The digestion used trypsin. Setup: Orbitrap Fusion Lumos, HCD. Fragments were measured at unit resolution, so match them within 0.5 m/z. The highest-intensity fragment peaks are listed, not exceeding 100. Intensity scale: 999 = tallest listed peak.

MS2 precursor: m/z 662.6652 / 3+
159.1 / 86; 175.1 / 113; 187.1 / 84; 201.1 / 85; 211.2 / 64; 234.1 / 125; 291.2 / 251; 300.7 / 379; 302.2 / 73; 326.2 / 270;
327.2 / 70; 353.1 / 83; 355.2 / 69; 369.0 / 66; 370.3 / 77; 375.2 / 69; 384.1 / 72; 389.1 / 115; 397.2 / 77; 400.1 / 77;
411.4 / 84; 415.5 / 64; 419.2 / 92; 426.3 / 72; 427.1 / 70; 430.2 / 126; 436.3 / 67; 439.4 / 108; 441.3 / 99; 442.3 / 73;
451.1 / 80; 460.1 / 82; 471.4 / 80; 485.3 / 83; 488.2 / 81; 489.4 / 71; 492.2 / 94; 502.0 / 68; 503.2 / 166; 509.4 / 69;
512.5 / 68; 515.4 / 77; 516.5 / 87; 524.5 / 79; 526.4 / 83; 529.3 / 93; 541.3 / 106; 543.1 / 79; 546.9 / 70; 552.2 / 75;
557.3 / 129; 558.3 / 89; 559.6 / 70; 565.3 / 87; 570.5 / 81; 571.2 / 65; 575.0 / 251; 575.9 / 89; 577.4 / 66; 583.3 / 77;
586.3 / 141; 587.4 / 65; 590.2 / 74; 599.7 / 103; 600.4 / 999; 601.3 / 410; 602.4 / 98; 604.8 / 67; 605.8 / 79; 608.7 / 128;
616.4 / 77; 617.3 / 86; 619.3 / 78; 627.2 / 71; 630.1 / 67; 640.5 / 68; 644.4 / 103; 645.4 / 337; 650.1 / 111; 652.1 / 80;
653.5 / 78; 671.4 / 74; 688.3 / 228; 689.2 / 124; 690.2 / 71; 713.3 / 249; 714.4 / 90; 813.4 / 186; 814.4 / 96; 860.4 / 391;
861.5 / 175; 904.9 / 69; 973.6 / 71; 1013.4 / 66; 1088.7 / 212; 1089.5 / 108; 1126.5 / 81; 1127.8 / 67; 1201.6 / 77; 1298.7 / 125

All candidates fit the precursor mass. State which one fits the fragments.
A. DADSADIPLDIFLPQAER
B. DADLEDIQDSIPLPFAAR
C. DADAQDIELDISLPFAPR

Final answer: A, DADSADIPLDIFLPQAER. The number of matched b and y ions is 20 for A, 6 for B and 7 for C.

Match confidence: secure, 99%
Annotated peaks: y1 (175.1) | y3 (375.2) | y4 (503.2) | y5 (600.4) | y5++ (300.7) | y6 (713.3) | y7 (860.4) | y8 (973.6) | y9 (1088.7) | y10 (1201.6) | y11 (1298.7) | y11++ (650.1) | b2 (187.1) | b3 (302.2) | b4 (389.1) | b5 (460.1) | b6 (575.0) | b7 (688.3) | b10 (1013.4) | b11 (1126.5) | y4-H2O (485.3) | y5-NH3 (583.3) | a2 (159.1) | b6 isotope (575.9) | b7 isotope (689.2) | y6 isotope (714.4) | y7 isotope (861.5) | y9 isotope (1089.5)